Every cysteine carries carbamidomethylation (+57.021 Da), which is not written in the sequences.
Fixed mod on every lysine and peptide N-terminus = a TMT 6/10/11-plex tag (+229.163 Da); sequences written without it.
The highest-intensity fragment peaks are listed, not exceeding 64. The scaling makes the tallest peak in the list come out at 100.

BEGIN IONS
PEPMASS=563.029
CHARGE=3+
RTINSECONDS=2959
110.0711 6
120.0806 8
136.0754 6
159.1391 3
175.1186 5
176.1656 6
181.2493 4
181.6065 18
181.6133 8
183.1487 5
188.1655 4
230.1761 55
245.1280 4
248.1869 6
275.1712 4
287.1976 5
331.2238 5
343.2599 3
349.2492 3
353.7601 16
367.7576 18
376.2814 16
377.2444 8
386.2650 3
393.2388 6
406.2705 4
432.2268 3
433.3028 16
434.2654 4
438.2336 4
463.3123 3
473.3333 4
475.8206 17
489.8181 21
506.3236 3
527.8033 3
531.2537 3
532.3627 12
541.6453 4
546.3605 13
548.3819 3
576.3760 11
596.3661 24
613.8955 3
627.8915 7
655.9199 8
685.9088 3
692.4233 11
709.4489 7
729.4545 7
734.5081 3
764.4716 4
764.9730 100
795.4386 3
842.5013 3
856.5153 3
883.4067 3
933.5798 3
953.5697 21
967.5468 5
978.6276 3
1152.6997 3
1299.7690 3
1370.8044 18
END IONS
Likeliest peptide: FKPFIYGK
Confidence: 0.99
Not ruled out: none
Modifications: only the fixed ones
Matched intensity: 33%
Cleavages seen: 7 of 7
From protein: DNA-directed RNA polymerase subunit beta' (rpoC, P0A8T8)
Residues: 377-384
Observed mass: 1686.065 Da
Labelled peaks: 596.3661 y3, 953.5697 y6, 489.8181 b4(2+), 367.7576 b2(2+), 376.2814 y1, 433.3028 y2, 546.3605 b5(2+), 692.4233 y4-17, 655.9199 y7(2+), 377.2444 b1, 120.0806 imm. F, 627.8915 b6(2+), 709.4489 y4, 136.0754 imm. Y, 349.2492 a1, 978.6276 b4, 734.5081 b2, 856.5153 y5

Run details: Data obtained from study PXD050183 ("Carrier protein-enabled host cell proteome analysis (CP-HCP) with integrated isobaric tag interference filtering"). organism=Escherichia coli. The digest was prepared with trypsin. Which instrument and fragmentation? Orbitrap Fusion and HCD.